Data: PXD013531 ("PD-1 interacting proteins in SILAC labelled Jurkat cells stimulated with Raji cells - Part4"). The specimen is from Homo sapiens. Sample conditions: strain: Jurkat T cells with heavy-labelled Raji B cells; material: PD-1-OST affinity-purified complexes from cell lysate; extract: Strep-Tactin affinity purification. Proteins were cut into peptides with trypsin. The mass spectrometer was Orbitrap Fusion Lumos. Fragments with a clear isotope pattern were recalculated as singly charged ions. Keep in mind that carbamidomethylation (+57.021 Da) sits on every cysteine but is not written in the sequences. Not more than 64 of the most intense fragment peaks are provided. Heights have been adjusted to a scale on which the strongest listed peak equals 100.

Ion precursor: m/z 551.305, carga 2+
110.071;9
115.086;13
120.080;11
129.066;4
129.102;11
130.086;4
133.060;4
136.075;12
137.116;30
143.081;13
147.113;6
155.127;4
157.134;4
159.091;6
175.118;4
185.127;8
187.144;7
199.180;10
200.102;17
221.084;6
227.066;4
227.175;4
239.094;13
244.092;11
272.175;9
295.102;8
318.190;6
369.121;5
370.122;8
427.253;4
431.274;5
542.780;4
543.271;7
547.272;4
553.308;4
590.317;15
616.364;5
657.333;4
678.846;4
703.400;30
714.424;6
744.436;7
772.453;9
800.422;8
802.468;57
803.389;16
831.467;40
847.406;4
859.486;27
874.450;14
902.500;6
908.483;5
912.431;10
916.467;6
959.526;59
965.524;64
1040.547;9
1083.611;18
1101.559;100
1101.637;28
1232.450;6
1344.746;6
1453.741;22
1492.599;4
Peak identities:
  959.526 y9
  831.467 y7
  137.116 y1-H2O
  200.102 b3
  115.086 a2
  143.081 b2
  136.075 imm Y
  744.436 y6
  902.500 y8
  318.190 y2
  431.274 y3
  155.127 y1
  427.253 int(DVVL)
Matches:
#1 AAGASDVVLYK[+8.0142] [99%]
Modifications: a heavy SILAC label on K11 | Theoretical neutral mass: 1100.5957 Da | Taxon: Homo sapiens